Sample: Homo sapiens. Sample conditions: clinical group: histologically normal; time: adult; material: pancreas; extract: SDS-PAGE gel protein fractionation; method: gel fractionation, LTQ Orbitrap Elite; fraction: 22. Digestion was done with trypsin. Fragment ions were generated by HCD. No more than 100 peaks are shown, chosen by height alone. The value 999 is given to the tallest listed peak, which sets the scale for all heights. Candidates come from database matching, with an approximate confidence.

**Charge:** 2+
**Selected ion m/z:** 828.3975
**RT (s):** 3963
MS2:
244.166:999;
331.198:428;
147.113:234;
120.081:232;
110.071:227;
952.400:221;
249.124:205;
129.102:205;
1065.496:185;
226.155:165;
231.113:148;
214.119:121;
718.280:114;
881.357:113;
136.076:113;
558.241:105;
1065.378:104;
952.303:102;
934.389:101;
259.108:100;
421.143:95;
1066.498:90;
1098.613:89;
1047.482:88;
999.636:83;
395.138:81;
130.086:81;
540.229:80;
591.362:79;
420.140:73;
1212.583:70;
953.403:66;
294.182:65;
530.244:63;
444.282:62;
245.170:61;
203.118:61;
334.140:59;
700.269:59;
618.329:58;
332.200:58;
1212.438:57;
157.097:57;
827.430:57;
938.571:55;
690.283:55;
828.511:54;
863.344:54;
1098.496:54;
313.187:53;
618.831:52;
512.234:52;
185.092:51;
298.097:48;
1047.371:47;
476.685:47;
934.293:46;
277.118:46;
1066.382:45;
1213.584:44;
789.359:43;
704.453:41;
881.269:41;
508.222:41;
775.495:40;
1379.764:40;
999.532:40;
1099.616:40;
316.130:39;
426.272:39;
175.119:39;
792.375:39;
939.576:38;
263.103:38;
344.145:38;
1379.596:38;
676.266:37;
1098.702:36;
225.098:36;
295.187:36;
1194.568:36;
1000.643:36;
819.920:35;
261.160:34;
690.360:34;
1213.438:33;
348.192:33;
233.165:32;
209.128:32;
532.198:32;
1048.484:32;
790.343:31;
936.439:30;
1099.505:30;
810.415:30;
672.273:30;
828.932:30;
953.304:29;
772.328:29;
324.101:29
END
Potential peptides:
1) [Acetyl]-AYGSHC[Carbamidomethyl]YALFLSPK 0.99
Error: -0.6 ppm
Intensity explained: 48%
Measured neutral mass: 1654.780 Da
Ion assignments: 110.071 = imm H | 120.081 = imm F | 129.102 = y1-H2O | 130.086 = y1-NH3 | 136.076 = imm Y | 147.113 = y1 | 157.097 = int SP-CO | 185.092 = int SP | 225.098 = int SH | 226.155 = y2-H2O | 233.165 = int LF-CO | 244.166 = y2 | 245.170 = y2 isotope | 249.124 = a2 | 259.108 = b2-H2O | 261.160 = int LF | 277.118 = b2 | 298.097 = int HC[Carbamidomethyl] | 313.187 = y3-H2O | 316.130 = b3-H2O | 324.101 = int C[Carbamidomethyl]Y | 331.198 = y3 | 332.200 = y3 isotope | 334.140 = b3 | 348.192 = int YAL | 395.138 = int C[Carbamidomethyl]YA | 426.272 = y4-H2O | 444.282 = y4 | 476.685 = b8^2+ | 508.222 = int C[Carbamidomethyl]YAL | 532.198 = int HC[Carbamidomethyl]YA